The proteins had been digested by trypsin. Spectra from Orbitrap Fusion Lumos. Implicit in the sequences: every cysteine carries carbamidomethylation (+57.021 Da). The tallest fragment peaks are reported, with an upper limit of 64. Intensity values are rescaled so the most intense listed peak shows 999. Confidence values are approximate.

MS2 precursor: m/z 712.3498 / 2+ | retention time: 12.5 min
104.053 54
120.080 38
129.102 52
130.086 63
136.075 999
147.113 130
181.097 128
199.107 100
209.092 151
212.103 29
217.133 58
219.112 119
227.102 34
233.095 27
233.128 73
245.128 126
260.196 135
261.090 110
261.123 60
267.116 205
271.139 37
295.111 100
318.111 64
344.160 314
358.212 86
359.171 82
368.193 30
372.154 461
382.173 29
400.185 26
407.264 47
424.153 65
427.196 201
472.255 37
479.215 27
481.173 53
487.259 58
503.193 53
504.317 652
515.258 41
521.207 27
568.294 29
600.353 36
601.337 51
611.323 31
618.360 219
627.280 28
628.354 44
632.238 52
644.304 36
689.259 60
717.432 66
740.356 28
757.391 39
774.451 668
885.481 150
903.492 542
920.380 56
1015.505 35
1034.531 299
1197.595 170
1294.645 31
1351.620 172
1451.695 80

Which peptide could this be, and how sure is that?
EPYMEGVNPFIK
Match confidence: firm, 99%

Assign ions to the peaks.
147.113 (y1); 260.196 (y2); 407.264 (y3); 504.317 (y4); 618.360 (y5); 717.432 (y6); 774.451 (y7); 903.492 (y8); 1034.531 (y9); 1197.595 (y10); 1294.645 (y11); 227.102 (b2); 521.207 (b4); 920.380 (b8); 129.102 (y1-H2O); 130.086 (y1-NH3); 601.337 (y5-NH3); 885.481 (y8-H2O); 209.092 (b2-H2O); 372.154 (b3-H2O); 503.193 (b4-H2O); 632.238 (b5-H2O); 689.259 (b6-H2O); 199.107 (a2); 212.103 (NP internal); 217.133 (PF-CO internal); 233.095 (ME-CO internal); 233.128 (PY-CO internal); 245.128 (PF internal); 261.090 (ME internal); 261.123 (PY internal); 267.116 (YM-CO internal); 271.139 (GVN internal); 295.111 (YM internal); 318.111 (MEG internal); 358.212 (PFI internal); 359.171 (NPF internal); 368.193 (GVNP internal); 424.153 (YME internal); 472.255 (NPFI internal); 481.173 (YMEG internal); 104.053 (Imm-M); 120.080 (Imm-F); 136.075 (Imm-Y)

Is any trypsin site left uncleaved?
Missed cleavages: none.

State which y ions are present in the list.
y1, y2, y3, y4, y5, y6, y7, y8, y9, y10 and y11.

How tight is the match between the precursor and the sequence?
The computed m/z is 712.3499; the error is therefore -0.2 ppm.